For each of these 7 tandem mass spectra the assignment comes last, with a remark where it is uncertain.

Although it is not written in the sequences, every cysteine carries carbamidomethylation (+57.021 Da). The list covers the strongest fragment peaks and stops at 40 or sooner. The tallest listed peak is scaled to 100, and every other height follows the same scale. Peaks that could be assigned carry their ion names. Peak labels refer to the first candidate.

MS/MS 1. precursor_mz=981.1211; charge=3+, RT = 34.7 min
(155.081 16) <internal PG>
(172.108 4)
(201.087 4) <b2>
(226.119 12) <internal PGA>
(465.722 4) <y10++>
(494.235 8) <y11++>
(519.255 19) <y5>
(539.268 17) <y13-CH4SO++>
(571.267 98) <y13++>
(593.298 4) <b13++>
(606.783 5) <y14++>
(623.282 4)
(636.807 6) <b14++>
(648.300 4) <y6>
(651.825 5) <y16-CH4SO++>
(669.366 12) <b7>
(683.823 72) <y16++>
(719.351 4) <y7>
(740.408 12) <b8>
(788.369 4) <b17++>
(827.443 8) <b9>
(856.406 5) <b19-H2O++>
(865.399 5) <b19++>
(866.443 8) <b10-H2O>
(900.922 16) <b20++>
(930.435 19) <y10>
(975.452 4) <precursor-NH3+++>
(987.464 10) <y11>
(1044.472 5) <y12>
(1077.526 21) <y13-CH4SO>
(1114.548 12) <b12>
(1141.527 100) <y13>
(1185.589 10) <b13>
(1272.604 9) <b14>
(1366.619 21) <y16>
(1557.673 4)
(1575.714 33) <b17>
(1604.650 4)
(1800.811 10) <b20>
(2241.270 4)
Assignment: AEAGRALASGTEASSTDPGAPGGPGGAEGPM(+15.99)AK
ID confidence: very strong, 99%
Competing matches: none close
Modifications: oxidation on M31
Formula: C119H193N37O48S
Precursor mass error: -3.6 ppm
Explained intensity: 97%
From protein: Ubiquitin-conjugating enzyme E2 S (UBE2S, Q16763)
Protein's organism: Homo sapiens

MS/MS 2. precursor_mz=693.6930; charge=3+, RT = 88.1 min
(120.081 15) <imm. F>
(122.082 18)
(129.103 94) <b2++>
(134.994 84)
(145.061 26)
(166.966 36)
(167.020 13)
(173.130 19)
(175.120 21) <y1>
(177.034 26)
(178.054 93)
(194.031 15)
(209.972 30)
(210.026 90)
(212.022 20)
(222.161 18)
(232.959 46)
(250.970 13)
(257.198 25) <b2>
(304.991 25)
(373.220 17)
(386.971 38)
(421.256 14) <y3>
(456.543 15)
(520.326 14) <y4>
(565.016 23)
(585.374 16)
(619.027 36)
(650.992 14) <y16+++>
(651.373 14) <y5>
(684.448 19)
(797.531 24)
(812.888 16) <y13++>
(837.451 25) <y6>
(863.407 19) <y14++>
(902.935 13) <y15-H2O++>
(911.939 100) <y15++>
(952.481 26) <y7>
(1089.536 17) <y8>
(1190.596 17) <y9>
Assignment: KKPTTEGFTHDWMVFVR
ID confidence: very strong, 99%
Competing matches: none close
Modifications: none
Formula: C96H143N25O25S
Precursor mass error: +7.9 ppm
Explained intensity: 37%
From protein: Protein ENL (MLLT1, Q03111)
Protein's organism: Homo sapiens

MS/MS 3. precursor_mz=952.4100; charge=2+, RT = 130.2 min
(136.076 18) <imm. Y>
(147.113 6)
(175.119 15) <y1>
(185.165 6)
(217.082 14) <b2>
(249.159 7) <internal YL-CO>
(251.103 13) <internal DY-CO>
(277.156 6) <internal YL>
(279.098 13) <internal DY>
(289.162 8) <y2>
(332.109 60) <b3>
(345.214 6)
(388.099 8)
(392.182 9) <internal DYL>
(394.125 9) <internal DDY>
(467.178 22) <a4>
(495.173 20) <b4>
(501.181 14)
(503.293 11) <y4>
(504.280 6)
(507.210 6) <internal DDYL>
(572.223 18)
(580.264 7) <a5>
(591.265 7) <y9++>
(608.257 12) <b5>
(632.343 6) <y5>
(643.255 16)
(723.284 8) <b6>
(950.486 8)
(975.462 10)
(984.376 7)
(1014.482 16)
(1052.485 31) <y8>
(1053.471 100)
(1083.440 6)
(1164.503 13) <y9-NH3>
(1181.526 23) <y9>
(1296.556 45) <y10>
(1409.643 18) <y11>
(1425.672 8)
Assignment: TDDYLDQ(+0.98)PCYETINR
ID confidence: weak, 50%
Competing matches: TDDYLDQPCYETIN(+0.98)R [weak, 40%]
The fragments leave the site open.
From protein: Rab GDP dissociation inhibitor beta (GDI2, P50395)
Protein's organism: Homo sapiens

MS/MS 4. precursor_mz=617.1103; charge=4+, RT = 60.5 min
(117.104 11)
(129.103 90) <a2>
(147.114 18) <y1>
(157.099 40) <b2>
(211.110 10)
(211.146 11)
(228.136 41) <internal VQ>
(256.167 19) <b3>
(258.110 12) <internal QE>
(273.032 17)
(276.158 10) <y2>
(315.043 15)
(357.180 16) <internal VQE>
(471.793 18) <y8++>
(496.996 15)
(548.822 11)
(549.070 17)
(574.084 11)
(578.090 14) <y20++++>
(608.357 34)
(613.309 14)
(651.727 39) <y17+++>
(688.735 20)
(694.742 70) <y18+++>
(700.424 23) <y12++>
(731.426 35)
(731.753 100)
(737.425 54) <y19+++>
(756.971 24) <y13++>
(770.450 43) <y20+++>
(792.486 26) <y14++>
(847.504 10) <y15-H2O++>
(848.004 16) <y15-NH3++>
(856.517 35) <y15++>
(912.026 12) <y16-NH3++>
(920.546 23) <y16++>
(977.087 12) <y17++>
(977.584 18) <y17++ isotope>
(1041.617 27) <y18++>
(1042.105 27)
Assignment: GVVQELQQAISKLEARLNVLEK
ID confidence: very strong, 99%
Competing matches: none close
Modifications: none
Formula: C108H189N31O34
Precursor mass error: +4.4 ppm
Explained intensity: 67%
From protein: Elongation factor 1-delta (EEF1D, P29692)
Protein's organism: Homo sapiens

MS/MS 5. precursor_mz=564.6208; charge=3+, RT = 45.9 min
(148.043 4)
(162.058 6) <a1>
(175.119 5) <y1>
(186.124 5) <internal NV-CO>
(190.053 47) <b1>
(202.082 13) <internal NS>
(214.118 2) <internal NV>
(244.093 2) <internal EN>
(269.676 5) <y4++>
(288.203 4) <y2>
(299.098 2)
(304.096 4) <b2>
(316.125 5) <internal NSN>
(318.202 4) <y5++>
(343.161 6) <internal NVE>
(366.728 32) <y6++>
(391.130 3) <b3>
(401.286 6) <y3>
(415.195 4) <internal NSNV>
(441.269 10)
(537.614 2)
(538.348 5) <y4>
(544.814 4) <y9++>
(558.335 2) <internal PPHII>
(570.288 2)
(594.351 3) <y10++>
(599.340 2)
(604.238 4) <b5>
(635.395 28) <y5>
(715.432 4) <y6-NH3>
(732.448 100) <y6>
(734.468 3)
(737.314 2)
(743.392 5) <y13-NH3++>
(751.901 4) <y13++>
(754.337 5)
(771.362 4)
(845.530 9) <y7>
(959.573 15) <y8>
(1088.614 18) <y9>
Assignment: (+42.01)-M(+15.99)NSNVENLPPHIIR
ID confidence: very strong, 99%
Competing matches: none close
Modifications: acetylation on the N-terminus and oxidation on M1
Formula: C72H118N22O23S
Precursor mass error: -3.3 ppm
Explained intensity: 91%
From protein: Ubiquitin-conjugating enzyme E2 S (UBE2S, Q16763)
Protein's organism: Homo sapiens

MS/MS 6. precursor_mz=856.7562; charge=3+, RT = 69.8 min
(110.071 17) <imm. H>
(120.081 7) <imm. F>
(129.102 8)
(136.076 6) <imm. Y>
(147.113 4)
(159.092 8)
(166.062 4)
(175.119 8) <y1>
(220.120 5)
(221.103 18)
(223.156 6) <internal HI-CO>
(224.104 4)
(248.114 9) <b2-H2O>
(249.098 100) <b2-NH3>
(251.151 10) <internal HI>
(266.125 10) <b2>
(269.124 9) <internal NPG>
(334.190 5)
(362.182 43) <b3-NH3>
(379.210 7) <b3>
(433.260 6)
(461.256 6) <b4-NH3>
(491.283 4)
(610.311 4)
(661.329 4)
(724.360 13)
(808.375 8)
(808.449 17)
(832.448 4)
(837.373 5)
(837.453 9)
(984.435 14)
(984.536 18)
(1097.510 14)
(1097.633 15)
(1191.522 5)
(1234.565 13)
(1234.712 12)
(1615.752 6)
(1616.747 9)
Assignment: QHIVNDMNPGN(+0.98)LHLFINAYNSR
ID confidence: very weak, 15%
Competing matches: QHIVNDMNPGNLHLFINAYNSR picked at isotope +1 [very weak, 15%]; QHIVN(+0.98)DMNPGNLHLFINAYNSR [very weak, 10%]; QHIVNDMNPGNLHLFIN(+0.98)AYNSR [very weak, 10%]

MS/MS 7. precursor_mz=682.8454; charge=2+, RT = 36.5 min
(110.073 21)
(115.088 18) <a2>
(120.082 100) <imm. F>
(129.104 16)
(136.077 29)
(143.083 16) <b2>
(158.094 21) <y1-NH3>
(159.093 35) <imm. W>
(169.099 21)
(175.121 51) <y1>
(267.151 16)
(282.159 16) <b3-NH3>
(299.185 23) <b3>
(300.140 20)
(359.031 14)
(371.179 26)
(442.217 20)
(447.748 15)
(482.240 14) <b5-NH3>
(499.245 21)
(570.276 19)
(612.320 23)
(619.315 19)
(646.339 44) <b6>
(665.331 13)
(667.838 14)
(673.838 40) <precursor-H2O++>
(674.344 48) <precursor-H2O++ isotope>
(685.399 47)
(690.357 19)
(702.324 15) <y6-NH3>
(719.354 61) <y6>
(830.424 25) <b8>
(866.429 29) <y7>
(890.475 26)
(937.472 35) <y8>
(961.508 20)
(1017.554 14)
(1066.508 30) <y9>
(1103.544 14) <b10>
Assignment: AAREAFPSWSSR
ID confidence: very strong, 99%
Competing matches: none close
Modifications: none
Formula: C60H89N19O18
Precursor mass error: +9.5 ppm
Explained intensity: 59%
From protein: 2-aminomuconic semialdehyde dehydrogenase (ALDH8A1, Q9H2A2)
Protein's organism: Homo sapiens

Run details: The origin of the sample is Homo sapiens. Protease: trypsin. The fragmentation method was HCD.